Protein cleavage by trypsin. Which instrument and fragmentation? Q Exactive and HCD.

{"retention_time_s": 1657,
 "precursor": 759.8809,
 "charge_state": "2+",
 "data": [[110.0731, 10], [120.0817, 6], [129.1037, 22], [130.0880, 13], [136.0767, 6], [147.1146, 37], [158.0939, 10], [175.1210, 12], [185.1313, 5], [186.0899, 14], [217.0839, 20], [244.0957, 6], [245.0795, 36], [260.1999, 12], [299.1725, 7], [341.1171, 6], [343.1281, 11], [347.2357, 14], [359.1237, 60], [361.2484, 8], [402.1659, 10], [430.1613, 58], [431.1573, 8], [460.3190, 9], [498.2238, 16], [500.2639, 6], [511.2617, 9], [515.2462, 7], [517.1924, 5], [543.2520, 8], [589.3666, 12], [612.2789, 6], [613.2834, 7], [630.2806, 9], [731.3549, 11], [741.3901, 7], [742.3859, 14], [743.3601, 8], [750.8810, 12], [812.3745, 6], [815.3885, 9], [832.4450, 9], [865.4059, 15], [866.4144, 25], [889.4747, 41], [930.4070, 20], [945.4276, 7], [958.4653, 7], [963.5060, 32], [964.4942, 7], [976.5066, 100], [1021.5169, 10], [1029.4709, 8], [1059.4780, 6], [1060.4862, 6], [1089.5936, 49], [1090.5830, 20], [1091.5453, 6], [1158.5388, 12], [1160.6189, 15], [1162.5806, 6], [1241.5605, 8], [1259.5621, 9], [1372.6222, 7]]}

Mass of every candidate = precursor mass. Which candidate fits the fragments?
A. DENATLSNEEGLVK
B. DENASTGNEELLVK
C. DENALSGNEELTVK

DENALSGNEELTVK, listed as C. b and y ion matches: 7 for A, 8 for B and 13 for C.

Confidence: very high
Annotation:
y1	147.1146
y3	347.2357
y4	460.3190
y5	589.3666
y7	832.4450
y8	889.4747
y9	976.5066
y10	1089.5936
y11	1160.6189
b2	245.0795
b3	359.1237
b4	430.1613
b5	543.2520
b6	630.2806
y1-H2O	129.1037
y1-NH3	130.0880
b3-H2O	341.1171
a2	217.0839
a4	402.1659
internal NA-CO	158.0939
internal AL	185.1313
internal NA	186.0899
internal EN	244.0957
internal NAL	299.1725